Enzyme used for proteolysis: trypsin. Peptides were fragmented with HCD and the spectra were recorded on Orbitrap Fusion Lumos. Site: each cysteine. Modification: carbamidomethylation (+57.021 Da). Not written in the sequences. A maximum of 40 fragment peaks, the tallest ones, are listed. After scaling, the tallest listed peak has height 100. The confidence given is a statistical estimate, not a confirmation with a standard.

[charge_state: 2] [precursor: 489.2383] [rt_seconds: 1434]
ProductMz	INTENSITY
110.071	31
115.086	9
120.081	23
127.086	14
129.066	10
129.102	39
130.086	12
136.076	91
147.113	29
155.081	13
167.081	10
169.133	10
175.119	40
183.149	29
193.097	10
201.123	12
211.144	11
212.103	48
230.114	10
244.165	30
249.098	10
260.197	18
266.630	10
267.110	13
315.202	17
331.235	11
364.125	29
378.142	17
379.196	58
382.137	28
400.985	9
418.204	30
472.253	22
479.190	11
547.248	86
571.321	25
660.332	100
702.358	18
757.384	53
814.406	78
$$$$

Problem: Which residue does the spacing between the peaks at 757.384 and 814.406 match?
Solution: Measured gap 57.022 versus residue mass 57.021: a match to glycine (G).

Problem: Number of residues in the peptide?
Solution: Peptide length = 8 residues.

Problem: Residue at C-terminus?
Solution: Arginine (R)

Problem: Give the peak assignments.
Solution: 175.119 y1, 418.204 y3, 547.248 y4, 660.332 y5, 757.384 y6, 379.196 y6(2+), 814.406 y7, 193.097 a2, 127.086 int. GP-CO, 155.081 int. GP, 183.149 int. PL-CO, 211.144 int. PL, 136.076 Y immonium

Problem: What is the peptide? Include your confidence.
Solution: YGPLENER
Assignment confidence: confident